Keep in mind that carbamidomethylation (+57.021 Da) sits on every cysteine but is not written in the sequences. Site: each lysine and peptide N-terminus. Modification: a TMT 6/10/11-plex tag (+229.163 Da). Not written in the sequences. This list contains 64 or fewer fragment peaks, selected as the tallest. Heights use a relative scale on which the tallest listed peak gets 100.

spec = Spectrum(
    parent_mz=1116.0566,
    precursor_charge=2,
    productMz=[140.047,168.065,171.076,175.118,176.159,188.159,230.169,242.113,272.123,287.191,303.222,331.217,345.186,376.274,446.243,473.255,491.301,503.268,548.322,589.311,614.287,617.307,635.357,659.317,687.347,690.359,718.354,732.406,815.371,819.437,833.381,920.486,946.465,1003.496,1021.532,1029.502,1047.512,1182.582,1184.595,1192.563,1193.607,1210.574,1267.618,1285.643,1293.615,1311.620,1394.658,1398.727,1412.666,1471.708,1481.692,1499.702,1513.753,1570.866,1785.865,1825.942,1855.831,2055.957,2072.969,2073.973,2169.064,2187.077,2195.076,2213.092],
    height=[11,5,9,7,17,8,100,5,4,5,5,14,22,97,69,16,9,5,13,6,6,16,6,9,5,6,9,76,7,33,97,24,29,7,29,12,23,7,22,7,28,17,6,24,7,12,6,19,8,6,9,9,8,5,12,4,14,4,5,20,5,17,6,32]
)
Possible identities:
1) TDGNTDITYTTSPSGDK	firm
Mods: only the fixed ones
Chemical formula: C88[13C]8H153N21[15N]2O37
Calculated mass: 2230.1007 Da
Matched intensity: 77%
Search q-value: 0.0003
Protein match: Ig-like domain-containing protein (NEMVEDRAFT_v1g246644, A7SPS1)
Measured neutral mass: 2230.099 Da
Residues whose order the peaks leave open: none
Marked peaks: intact tag (230.169), int(PSG) (242.113), int(SPS) (272.123), a1 (303.222), b1 (331.217), y1 (376.274), b2 (446.243), y2 (491.301), b3 (503.268), y3 (548.322), a4 (589.311), b4 (617.307), y4 (635.357), a5 (690.359), b5 (718.354), y5 (732.406), b6-18 (815.371), y6 (819.437), b6 (833.381), y7 (920.486), b7 (946.465), y8 (1021.532), b8-18 (1029.502), b8 (1047.512), a9 (1182.582), y9 (1184.595), b9-18 (1192.563), b9 (1210.574), y10 (1285.643), b10-18 (1293.615), b10 (1311.620), b11-18 (1394.658), y11 (1398.727), b11 (1412.666), a12 (1471.708), b12-18 (1481.692), b12 (1499.702), y12 (1513.753), y15 (1785.865), b16 (1855.831)

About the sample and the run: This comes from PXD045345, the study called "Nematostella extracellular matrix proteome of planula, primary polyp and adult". Taxon: Nematostella vectensis. Digested with trypsin. What were the spectra measured on? Q Exactive.